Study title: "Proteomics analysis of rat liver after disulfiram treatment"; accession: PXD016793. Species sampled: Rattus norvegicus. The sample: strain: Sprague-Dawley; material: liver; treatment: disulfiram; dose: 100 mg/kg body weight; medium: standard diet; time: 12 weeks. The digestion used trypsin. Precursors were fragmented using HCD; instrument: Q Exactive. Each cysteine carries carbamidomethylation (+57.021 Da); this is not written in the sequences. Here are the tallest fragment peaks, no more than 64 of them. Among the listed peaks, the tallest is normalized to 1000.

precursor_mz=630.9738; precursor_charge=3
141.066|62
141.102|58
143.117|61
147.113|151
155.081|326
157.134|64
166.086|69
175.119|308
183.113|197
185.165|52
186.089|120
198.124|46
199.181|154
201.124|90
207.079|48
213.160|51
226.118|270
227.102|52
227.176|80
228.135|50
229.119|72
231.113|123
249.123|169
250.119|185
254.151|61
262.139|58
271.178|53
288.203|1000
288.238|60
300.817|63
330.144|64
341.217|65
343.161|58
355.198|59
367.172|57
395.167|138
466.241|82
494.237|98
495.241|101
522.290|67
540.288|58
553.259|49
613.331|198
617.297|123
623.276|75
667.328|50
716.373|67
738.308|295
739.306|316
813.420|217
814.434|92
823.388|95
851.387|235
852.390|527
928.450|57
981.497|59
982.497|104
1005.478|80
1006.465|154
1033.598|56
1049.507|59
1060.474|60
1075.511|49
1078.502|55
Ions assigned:
147.113 → y1
262.139 → y2
522.290 → y4
716.373 → y6
813.420 → y7
928.450 → y8
1075.511 → y9
1078.502 → b9
330.144 → b3-H2O
1060.474 → b9-H2O
249.123 → a2
Top hit: EFANPEKFDPGHFLDK
Assignment confidence: 90%
Close rivals: none
Intensity explained: 13% | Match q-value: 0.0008 | Neutral mass: 1889.900 Da | Order not shown by the fragments: E1-K7, G11-H12, F13-L14